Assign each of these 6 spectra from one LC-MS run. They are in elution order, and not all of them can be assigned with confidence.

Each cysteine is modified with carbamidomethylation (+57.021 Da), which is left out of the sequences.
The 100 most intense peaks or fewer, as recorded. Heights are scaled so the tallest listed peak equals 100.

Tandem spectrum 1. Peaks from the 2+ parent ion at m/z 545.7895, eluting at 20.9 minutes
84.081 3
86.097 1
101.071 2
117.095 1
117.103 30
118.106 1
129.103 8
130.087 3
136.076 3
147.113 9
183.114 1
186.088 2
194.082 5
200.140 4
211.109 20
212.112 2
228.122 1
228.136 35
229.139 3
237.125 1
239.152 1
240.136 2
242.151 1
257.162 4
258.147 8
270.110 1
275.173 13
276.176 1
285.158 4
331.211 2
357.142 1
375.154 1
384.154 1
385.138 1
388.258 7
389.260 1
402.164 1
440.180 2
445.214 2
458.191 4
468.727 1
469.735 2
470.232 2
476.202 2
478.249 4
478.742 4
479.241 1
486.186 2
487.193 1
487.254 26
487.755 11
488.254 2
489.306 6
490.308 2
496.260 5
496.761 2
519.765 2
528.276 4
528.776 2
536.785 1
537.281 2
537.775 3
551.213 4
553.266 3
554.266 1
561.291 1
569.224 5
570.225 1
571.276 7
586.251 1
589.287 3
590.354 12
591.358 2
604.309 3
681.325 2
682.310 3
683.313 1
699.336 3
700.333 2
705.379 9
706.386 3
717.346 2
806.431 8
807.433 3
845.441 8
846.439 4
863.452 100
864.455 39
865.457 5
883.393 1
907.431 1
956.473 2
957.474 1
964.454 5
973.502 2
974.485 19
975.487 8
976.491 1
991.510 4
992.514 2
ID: VQGTDTTIQK (prob. 0.99)
Identified fragments: 84.081 -> immonium K-NH3, 86.097 -> immonium L/I, 101.071 -> immonium Q, 129.103 -> y1-H2O, 130.087 -> y1-NH3, 147.113 -> y1, 186.088 -> internal QG, 200.140 -> a2, 211.109 -> b2-NH3, 212.112 -> b2-NH3 M+1, 228.136 -> b2, 229.139 -> b2 M+1, 242.151 -> internal IQ, 257.162 -> a3, 258.147 -> y2-NH3, 275.173 -> y2, 276.176 -> y2 M+1, 285.158 -> b3, 375.154 -> internal GTDT, 388.258 -> y3, 389.260 -> y3 M+1, 402.164 -> internal QGTD, 487.254 -> y9-H2O²⁺, 487.755 -> y9-H2O²⁺ M+1, 488.254 -> y9-H2O²⁺ M+2, 489.306 -> y4, 490.308 -> y4 M+1, 496.260 -> y9²⁺, 496.761 -> y9²⁺ M+1, 536.785 -> precursor-H2O²⁺, 537.281 -> precursor-NH3²⁺, 590.354 -> y5, 591.358 -> y5 M+1, 705.379 -> y6, 706.386 -> y6 M+1, 806.431 -> y7, 807.433 -> y7 M+1, 845.441 -> y8-H2O, 846.439 -> y8-H2O M+1, 863.452 -> y8, 864.455 -> y8 M+1, 865.457 -> y8 M+2, 973.502 -> y9-H2O, 974.485 -> y9-NH3, 975.487 -> y9-NH3 M+1, 976.491 -> y9-NH3 M+2, 991.510 -> y9, 992.514 -> y9 M+1

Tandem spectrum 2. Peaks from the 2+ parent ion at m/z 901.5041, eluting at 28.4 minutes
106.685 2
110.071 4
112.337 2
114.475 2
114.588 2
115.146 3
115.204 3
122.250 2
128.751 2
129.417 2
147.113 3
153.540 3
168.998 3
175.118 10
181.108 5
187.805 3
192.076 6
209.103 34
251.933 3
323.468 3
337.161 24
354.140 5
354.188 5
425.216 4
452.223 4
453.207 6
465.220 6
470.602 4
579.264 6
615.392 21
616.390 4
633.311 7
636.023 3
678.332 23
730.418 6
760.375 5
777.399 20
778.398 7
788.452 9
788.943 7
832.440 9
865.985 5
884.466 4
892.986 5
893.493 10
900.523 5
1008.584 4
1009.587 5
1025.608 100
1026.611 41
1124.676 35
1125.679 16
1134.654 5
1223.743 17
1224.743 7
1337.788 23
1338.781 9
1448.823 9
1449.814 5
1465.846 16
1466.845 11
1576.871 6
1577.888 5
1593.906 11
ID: AHQQNVVPVVDQAIKR (prob. 0.99)
Identified fragments: 110.071 -> immonium H, 175.118 -> y1, 181.108 -> a2, 209.103 -> b2, 337.161 -> b3, 465.220 -> b4, 579.264 -> b5, 615.392 -> y5, 616.390 -> y5 M+1, 678.332 -> b6, 730.418 -> y6, 760.375 -> b7-NH3, 777.399 -> b7, 778.398 -> b7 M+1, 788.452 -> y14-H2O²⁺, 788.943 -> y14-NH3²⁺, 865.985 -> y15²⁺, 892.986 -> precursor-NH3²⁺, 893.493 -> precursor-NH3²⁺ M+1, 1008.584 -> y9-NH3, 1009.587 -> y9-NH3 M+1, 1025.608 -> y9, 1026.611 -> y9 M+1, 1124.676 -> y10, 1125.679 -> y10 M+1, 1223.743 -> y11, 1224.743 -> y11 M+1, 1337.788 -> y12, 1338.781 -> y12 M+1, 1448.823 -> y13-NH3, 1449.814 -> y13-NH3 M+1, 1465.846 -> y13, 1466.845 -> y13 M+1, 1576.871 -> y14-NH3, 1593.906 -> y14

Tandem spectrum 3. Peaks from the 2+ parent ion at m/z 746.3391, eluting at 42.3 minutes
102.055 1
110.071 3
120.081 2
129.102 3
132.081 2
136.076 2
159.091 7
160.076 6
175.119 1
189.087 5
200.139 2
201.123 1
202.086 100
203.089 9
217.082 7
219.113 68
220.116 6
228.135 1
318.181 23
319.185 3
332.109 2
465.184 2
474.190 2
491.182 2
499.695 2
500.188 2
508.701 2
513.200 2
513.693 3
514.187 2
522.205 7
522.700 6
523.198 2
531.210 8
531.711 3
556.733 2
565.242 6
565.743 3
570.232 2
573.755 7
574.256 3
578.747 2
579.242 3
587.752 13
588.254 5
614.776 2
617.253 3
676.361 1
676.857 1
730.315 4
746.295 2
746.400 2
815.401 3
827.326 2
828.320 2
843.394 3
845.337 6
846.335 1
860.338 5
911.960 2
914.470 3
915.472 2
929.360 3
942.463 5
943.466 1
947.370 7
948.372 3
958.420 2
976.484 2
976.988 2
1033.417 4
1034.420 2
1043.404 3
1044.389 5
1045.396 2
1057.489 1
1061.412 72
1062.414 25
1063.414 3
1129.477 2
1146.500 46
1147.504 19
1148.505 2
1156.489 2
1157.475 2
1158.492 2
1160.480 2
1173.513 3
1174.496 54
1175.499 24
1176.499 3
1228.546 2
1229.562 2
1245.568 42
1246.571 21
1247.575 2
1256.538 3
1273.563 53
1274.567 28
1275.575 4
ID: SEDERENSNIIW (prob. 0.99)
Identified fragments: 102.055 -> immonium E, 159.091 -> immonium W, 189.087 -> a2, 217.082 -> b2, 318.181 -> y2, 319.185 -> y2 M+1, 332.109 -> b3, 465.184 -> b8-H2O²⁺, 474.190 -> b8²⁺, 522.205 -> b9-H2O²⁺, 531.210 -> b9²⁺, 531.711 -> b9²⁺ M+1, 578.747 -> b10-H2O²⁺, 579.242 -> b10-NH3²⁺, 587.752 -> b10²⁺, 588.254 -> b10²⁺ M+1, 617.253 -> b5, 860.338 -> b7, 929.360 -> b8-H2O, 947.370 -> b8, 948.372 -> b8 M+1, 1033.417 -> a9, 1034.420 -> a9 M+1, 1043.404 -> b9-H2O, 1044.389 -> b9-NH3, 1045.396 -> b9-NH3 M+1, 1061.412 -> b9, 1062.414 -> b9 M+1, 1063.414 -> b9 M+2, 1146.500 -> a10, 1147.504 -> a10 M+1, 1148.505 -> a10 M+2, 1156.489 -> b10-H2O, 1157.475 -> b10-NH3, 1174.496 -> b10, 1175.499 -> b10 M+1, 1176.499 -> b10 M+2

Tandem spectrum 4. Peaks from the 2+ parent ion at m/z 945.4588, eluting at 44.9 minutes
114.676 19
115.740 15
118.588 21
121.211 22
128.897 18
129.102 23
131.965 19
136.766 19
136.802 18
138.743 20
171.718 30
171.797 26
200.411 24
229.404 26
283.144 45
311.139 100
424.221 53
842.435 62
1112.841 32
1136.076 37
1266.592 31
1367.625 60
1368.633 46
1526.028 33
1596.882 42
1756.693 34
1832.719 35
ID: FYLVTCYTPNAQDGLK (prob. 0.90)
Identified fragments: 129.102 -> y1-H2O, 283.144 -> a2, 311.139 -> b2, 424.221 -> b3, 842.435 -> y8, 1367.625 -> y12, 1368.633 -> y12 M+1

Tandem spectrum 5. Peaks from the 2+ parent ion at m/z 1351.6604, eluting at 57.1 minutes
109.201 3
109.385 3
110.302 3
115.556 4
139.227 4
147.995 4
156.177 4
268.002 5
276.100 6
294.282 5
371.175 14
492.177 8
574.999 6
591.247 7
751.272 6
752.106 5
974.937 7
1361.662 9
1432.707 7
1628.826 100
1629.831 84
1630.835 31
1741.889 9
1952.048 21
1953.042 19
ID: M[Oxidation]GATDVCPLIPVAGITLEECAELAR (prob. 0.90)
Identified fragments: 276.100 -> b3, 371.175 -> internal CPL, 492.177 -> b5, 591.247 -> b6, 751.272 -> b7, 1361.662 -> y12, 1432.707 -> y13, 1628.826 -> y15, 1629.831 -> y15 M+1, 1630.835 -> y15 M+2, 1952.048 -> y18, 1953.042 -> y18 M+1

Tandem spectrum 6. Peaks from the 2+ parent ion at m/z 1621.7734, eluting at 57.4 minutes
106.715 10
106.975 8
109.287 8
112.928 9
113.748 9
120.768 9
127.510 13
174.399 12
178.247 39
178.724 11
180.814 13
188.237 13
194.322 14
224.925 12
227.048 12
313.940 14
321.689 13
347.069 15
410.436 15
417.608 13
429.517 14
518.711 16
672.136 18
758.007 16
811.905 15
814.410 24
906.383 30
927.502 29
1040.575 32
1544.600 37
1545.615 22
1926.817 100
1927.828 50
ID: LMALQGAEILIYPTAIGYESSDSEEEQER (prob. 0.60)
Identified fragments: 814.410 -> b8, 906.383 -> y7, 927.502 -> b9, 1040.575 -> b10, 1544.600 -> y13, 1545.615 -> y13 M+1, 1926.817 -> y17, 1927.828 -> y17 M+1

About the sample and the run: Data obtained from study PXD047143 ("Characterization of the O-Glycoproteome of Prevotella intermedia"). The sample originates from Prevotella intermedia ATCC 25611 = DSM 20706. Recorded for this sample: strain: ATCC 25611. Proteins were proteolysed with trypsin. The instrument used was Orbitrap Fusion Lumos.